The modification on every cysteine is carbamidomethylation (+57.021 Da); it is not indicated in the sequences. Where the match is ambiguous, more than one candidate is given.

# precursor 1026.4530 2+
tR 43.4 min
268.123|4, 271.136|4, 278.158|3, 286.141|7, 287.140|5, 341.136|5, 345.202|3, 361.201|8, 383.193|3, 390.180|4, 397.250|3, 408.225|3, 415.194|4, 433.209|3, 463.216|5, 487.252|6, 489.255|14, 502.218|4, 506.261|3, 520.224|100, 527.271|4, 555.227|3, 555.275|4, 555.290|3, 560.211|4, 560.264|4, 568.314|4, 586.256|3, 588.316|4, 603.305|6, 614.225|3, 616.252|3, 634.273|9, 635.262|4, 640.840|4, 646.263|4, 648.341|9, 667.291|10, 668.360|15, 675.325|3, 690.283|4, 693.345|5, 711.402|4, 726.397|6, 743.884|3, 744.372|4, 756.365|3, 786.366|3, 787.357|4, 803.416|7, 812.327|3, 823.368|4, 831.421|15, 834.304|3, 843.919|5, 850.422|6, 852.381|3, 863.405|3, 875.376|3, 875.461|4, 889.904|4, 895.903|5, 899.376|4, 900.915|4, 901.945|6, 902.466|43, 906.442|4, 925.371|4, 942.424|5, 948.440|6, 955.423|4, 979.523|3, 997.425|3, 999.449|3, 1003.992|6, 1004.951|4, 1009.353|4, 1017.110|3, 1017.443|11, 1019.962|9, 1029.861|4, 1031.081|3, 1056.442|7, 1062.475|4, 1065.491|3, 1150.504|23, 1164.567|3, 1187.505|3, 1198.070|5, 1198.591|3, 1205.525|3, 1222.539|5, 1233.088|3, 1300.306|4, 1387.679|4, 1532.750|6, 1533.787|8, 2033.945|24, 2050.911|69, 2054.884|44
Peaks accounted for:
489.255 y4
1017.443 prec-H2O++
634.273 b6
361.201 y2
948.440 y8
889.904 y16++
955.423 y17++
588.316 y5
1062.475 y9
786.366 b8-H2O
616.252 b6-H2O
Sequence: AAMSLCGLADNCAEVGAWR
Confidence: 90%
Lower-ranked matches: n/a
Mods: only the fixed ones | Calculated mass: 2050.9023 Da | Precursor mass error: -5.3 ppm | Bond coverage: 8 of 18 | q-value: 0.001 | Species: Caulobacter vibrioides | Observed mass: 2050.891 Da | Residues the ladder does not order: S4-C6, G7-D10, C12-E14, G16-A17, W18-R19

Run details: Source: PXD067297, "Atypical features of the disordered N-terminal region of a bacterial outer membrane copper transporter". The biological source of the sample is Caulobacter vibrioides NA1000. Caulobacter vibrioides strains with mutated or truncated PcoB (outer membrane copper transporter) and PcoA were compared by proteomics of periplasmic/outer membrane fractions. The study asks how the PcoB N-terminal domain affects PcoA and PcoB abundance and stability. Sample conditions: strain: NA1000; medium: PYE. Digested with trypsin. The instrument was timsTOF Pro.